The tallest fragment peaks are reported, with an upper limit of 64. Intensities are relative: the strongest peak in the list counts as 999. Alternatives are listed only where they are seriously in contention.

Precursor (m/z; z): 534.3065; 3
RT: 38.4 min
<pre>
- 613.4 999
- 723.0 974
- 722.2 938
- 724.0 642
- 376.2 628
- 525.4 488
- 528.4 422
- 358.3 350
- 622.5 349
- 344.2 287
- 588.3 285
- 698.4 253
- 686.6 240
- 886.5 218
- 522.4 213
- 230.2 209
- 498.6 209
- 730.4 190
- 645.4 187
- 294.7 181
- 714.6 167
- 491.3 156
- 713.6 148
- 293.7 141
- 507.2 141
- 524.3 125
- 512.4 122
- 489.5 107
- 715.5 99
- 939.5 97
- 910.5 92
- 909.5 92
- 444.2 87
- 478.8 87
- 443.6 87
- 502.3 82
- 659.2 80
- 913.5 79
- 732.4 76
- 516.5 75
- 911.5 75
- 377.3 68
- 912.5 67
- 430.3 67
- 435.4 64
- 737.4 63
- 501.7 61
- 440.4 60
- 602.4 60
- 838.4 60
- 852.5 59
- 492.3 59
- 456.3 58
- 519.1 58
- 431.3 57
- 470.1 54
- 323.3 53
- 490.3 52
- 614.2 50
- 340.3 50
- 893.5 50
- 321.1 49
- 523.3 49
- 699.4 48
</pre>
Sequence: (+229.16)-SLREPGSGPDK(+229.16) [high]
Chemical formula: C63[13C]8H119N17[15N]2O22 | Theoretical neutral mass: 1599.8986 Da | Intensity explained: 40% | Cleavages seen: 8 of 10 | Neutral mass: 1599.898 Da | Order taken from the database: S1-L2, P5-G6
Assigned peaks:
mz,ion
293.7,b3++
294.7,y3++
323.3,y4++
358.3,b4++ or y1-H2O+
376.2,y1+
377.3,y1+ 13C
430.3,b2+
444.2,y7++
478.8,b7++
491.3,y2+
492.3,y2+ 13C
507.2,b8++
528.4,precursor-H2O+++
588.3,y3+
613.4,b10++
645.4,y4+
698.4,b4-NH3+
699.4,b4-NH3+ 13C
732.4,y5+
852.5,b6-NH3+
886.5,y7+
939.5,b7-NH3+

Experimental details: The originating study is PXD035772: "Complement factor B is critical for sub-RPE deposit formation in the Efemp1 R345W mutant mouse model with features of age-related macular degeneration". The specimen is from Mus musculus. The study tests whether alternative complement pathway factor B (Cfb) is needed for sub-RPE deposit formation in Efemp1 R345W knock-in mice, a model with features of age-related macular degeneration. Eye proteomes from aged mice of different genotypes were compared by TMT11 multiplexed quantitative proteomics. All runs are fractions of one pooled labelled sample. The protein sample was treated with trypsin for digestion. Acquisition details: instrument Orbitrap Fusion Lumos, fragmentation CID. Fragments were measured at unit resolution, so match them within 0.5 m/z.